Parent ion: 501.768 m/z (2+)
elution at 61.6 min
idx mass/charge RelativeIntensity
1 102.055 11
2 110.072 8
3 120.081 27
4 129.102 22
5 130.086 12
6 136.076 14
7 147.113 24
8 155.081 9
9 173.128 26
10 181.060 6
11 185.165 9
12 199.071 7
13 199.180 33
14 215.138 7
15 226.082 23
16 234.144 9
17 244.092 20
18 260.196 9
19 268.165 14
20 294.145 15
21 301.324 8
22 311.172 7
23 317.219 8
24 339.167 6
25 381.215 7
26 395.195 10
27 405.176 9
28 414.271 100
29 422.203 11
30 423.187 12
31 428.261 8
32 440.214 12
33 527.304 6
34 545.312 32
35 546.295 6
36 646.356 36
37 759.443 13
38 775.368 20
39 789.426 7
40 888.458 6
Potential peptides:
1. ENLTMPGLK (confident)
Chemical formula: C43H75N11O14S
Share of listed intensity explained: 56%
Cleavages seen: 7 of 8
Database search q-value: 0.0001
From protein: Trafficking protein particle complex subunit 12 (Trappc12, Q8K2L8)
Residues: 398-406
Protein's organism: Mus musculus
Observed mass: 1001.521 Da
Order not shown by the fragments: E1-N2
Peak annotations: 147.11 y1 | 260.20 y2 | 317.22 y3 | 414.27 y4 | 545.31 y5 | 646.36 y6 | 759.44 y7 | 244.09 b2 | 129.10 y1-H2O | 130.09 y1-NH3 | 226.08 b2-H2O | 339.17 b3-H2O | 440.21 b4-H2O | 102.06 a1 | 155.08 PG internal | 215.14 LT internal | 268.17 PGL internal

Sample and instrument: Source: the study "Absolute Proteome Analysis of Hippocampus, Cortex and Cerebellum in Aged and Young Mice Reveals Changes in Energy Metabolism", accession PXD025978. The sample was taken from Mus musculus. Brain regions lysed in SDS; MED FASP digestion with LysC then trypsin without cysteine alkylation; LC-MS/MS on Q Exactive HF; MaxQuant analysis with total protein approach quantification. Conditions of this sample: strain: C57BL/10J; extract: SDS lysate, MED FASP LysC and trypsin digest. The digest was prepared with trypsin. Tandem mass spectra were obtained on Q Exactive HF by means of HCD fragmentation.